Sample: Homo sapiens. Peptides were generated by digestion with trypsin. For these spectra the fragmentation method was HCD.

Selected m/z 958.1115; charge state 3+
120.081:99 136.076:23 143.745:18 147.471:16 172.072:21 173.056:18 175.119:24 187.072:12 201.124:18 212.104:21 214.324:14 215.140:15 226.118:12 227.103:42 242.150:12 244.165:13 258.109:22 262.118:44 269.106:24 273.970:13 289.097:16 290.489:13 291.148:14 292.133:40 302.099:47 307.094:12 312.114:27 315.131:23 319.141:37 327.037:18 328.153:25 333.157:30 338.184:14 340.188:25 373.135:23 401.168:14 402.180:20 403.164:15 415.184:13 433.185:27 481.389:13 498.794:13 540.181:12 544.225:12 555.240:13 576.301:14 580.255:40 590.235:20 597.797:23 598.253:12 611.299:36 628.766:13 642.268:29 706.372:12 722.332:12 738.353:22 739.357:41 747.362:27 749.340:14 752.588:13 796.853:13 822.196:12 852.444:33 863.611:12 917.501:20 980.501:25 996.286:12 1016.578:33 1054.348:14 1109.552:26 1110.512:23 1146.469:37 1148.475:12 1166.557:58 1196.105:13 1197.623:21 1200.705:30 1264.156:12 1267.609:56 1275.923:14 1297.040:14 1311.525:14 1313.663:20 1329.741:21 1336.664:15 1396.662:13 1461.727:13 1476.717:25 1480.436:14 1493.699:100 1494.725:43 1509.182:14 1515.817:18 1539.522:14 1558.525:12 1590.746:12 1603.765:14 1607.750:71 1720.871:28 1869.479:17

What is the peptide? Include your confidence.
(carb)-GAFNFDQETVINPETGEQIQSWYR, confident

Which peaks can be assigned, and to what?
120.081 is imm F; 136.076 is imm Y; 172.072 is b2; 175.119 is y1; 291.148 is a3; 315.131 is internal GEQ; 319.141 is b3; 328.153 is internal PET; 333.157 is internal AFN; 338.184 is y2; 373.135 is internal DQE; 402.180 is internal QSW; 433.185 is b4; 580.255 is b5; 611.299 is y4; 722.332 is y5-NH3; 738.353 is y12-H2O++; 739.357 is y5; 747.362 is y12++; 852.444 is y6; 980.501 is y7; 1109.552 is y8; 1166.557 is y9; 1267.609 is y10; 1396.662 is y11; 1493.699 is y12; 1590.746 is y13-NH3; 1607.750 is y13

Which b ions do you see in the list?
b2, b3, b4 and b5.